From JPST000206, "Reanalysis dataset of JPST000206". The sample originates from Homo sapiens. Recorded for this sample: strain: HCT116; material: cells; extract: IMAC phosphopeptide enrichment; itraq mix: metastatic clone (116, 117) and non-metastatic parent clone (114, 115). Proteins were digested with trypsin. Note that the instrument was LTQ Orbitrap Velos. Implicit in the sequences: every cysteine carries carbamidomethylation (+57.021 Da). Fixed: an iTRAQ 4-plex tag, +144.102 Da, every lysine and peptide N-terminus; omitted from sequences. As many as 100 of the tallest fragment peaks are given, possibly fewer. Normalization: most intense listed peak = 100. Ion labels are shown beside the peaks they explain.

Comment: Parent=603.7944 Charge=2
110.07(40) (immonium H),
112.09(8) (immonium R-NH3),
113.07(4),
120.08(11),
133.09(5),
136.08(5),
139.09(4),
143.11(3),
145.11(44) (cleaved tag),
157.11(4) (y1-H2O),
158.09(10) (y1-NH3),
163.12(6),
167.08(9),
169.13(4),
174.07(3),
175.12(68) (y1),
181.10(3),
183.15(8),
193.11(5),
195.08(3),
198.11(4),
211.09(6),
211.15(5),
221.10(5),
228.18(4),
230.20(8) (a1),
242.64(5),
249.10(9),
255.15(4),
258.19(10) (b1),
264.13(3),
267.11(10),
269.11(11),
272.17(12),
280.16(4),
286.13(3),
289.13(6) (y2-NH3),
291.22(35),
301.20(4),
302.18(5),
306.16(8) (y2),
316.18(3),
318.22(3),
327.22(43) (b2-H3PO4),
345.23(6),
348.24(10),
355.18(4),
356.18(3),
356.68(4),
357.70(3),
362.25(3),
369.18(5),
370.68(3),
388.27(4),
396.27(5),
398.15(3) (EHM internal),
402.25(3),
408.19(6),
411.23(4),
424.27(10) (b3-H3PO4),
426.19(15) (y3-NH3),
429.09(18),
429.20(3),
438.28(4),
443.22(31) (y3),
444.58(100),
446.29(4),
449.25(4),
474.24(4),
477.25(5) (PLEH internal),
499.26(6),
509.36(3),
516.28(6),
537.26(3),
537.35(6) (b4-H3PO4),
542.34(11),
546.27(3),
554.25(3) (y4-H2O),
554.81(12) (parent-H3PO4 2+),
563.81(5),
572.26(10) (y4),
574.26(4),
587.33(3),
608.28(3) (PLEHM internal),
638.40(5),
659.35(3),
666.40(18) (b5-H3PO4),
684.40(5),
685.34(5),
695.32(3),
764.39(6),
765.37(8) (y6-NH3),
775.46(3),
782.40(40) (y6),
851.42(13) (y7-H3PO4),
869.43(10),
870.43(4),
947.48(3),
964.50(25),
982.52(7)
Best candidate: LS(ph)PLEHMR
Match probability: 99%
Not ruled out: none found
Matched intensity: 44% | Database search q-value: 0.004 | Source protein: Rho GTPase-activating protein 44 (ARHGAP44, Q17R89) | Measured neutral mass: 1205.574 Da